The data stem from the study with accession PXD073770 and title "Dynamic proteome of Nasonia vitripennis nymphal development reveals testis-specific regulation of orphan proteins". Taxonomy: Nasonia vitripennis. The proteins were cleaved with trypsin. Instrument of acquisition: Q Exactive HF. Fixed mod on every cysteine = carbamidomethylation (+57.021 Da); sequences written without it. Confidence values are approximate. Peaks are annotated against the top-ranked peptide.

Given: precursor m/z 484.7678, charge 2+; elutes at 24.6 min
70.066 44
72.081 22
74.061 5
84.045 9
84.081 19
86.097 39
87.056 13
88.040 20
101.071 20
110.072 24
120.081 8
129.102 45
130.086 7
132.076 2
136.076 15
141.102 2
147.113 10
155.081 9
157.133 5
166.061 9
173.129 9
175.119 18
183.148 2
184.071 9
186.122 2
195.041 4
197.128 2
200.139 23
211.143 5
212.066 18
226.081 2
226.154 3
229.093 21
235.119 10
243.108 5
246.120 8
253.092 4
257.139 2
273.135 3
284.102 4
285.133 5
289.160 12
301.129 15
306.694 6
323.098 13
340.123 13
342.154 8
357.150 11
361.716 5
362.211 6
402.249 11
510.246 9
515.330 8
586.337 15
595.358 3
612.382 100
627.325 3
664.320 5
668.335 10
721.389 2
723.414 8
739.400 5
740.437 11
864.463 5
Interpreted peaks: immonium P (70.066); immonium Q-NH3 (84.045); immonium L/I (86.097); a1 (87.056); immonium Q (101.071); y1 (175.119); int(PL-CO) (183.148); int(PL) (211.143); b2-NH3 (212.066); b2 (229.093); int(NQ) (243.108); y2 (289.160); y5²⁺ (306.694); b3-NH3 (340.123); b3 (357.150); y6-NH3²⁺ (362.211); y3 (402.249); y4 (515.330); y5-NH3 (595.358); y5 (612.382); y6-NH3 (723.414); y6 (740.437)
Candidate peptides:
* NNQPLLNR 99%
PTMs: none | Elemental formula: C40H69N15O13 | Mass error: +1.2 ppm | Measured neutral mass: 967.521 Da